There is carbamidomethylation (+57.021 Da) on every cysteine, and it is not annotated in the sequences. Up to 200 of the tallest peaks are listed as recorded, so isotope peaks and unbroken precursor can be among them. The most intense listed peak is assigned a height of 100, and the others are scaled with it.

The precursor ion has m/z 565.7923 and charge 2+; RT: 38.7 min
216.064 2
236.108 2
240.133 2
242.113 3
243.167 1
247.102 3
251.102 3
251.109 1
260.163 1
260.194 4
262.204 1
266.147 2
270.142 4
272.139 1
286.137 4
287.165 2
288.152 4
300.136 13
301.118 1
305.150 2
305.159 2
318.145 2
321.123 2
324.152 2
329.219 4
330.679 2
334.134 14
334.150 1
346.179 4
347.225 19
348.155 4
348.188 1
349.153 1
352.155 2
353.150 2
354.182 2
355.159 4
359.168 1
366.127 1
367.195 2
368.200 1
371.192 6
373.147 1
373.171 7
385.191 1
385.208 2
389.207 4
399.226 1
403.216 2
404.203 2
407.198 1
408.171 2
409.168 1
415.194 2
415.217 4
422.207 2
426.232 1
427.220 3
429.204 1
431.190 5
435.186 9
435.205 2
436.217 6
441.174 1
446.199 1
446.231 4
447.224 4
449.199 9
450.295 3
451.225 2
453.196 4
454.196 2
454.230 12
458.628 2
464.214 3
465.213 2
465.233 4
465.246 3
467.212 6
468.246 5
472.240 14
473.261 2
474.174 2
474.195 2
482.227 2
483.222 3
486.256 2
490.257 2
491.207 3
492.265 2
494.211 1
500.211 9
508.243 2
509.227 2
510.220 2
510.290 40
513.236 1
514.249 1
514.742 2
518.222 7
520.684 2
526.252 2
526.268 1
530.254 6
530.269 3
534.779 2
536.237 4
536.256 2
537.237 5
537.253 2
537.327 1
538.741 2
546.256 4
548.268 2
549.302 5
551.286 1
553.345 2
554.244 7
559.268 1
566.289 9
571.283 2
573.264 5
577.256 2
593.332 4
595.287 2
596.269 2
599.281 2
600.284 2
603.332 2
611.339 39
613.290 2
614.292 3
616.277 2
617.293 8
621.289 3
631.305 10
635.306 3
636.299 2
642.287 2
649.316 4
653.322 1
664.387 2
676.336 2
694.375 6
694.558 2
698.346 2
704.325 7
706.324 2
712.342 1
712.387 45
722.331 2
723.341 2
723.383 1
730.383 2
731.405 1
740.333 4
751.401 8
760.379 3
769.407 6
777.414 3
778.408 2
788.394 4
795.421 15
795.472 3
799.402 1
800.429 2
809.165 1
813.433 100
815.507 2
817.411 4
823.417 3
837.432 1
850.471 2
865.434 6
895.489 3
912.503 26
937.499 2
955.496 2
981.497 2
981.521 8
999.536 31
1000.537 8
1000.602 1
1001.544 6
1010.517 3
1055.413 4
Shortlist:
1. MSVTTTYSLK - very strong, 99%
Modified residues: none
Chemical formula: C49H83N11O17S
Calculated monoisotopic mass: 1129.5689 Da
Error: +1.0 ppm
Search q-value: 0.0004
Observed mass: 1129.570 Da
Peak assignments: y7 at 813.433 | y6 at 712.387 | y4 at 510.290 | y5 at 611.339 | y9 at 999.536 | y8 at 912.503 | y3 at 347.225 | y7-H2O at 795.421 | b3-H2O at 300.136 | y9 13C at 1000.537 | y9-H2O at 981.521 | int(TTTY) at 467.212 | y9 13C2 at 1001.544 | y6-H2O at 694.375 | y3-H2O at 329.219 | y2 at 260.194 | int(SVT) at 288.152 | int(TTYS) at 453.196 | y5-H2O at 593.332 | int(SVT-H2O) at 270.142 | int(TYSL) at 465.233 | int(YS) at 251.102 | b6 at 621.289 | int(VTTT) at 403.216 | b3 at 318.145 | int(TTYS) 13C at 454.196 | y6-NH3++ at 348.188 | y2-NH3 at 243.167

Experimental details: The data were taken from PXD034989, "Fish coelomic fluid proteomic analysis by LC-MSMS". enzyme=trypsin. Note that the instrument was timsTOF Pro.